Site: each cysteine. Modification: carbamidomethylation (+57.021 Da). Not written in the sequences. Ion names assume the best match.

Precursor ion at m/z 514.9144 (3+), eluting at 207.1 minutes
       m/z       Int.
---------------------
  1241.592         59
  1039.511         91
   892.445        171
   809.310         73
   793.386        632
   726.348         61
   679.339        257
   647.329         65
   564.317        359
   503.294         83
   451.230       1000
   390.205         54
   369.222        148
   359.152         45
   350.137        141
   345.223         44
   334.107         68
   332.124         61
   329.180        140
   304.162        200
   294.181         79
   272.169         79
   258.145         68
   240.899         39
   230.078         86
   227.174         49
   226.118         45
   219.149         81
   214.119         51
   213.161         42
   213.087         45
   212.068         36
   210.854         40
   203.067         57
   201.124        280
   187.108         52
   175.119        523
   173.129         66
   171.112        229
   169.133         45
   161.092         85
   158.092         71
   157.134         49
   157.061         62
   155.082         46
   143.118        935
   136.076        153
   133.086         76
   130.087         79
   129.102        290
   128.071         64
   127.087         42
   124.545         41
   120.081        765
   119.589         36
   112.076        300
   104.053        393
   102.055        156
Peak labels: {"y1 +R": 175.119, "y2 +E": 304.162, "y3 +F": 451.230, "y3++": 226.118, "y4 +I": 564.317, "y5 +D": 679.339, "y6 +N": 793.386, "y7 +V": 892.445, "y8 +F": 1039.511, "y10 +N[+0.9840]S": 1241.592, "b2 +GI": 171.112, "y1-NH3": 158.092, "a2": 143.118, "int. N[+0.9840]S": 203.067, "int. VN": 214.119, "int. ND": 230.078, "int. N[+0.9840]SF-H2O": 332.124, "int. MN[+0.9840]S": 334.107, "int. N[+0.9840]SF": 350.137, "int. IFE": 390.205, "imm. E": 102.055, "imm. M": 104.053, "imm. F": 120.081}
Suggested sequence: GIMN[+0.9840]SFVNDIFER (confident, 99%)
Modifications: deamidation on N4 | Elemental formula: C68H103N17O22S | Calculated monoisotopic mass: 1541.7184 Da | Precursor mass error: +1.9 ppm | Explained intensity: 68% | Cleavages seen: 10 of 12

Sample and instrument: Sample source (organism): Homo sapiens. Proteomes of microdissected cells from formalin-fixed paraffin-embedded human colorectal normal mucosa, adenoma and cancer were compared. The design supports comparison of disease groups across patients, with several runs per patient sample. Sample details: material: colorectal tissue, microdissected cells (FFPE); clinical group: cancer. Fragmentation technique: HCD.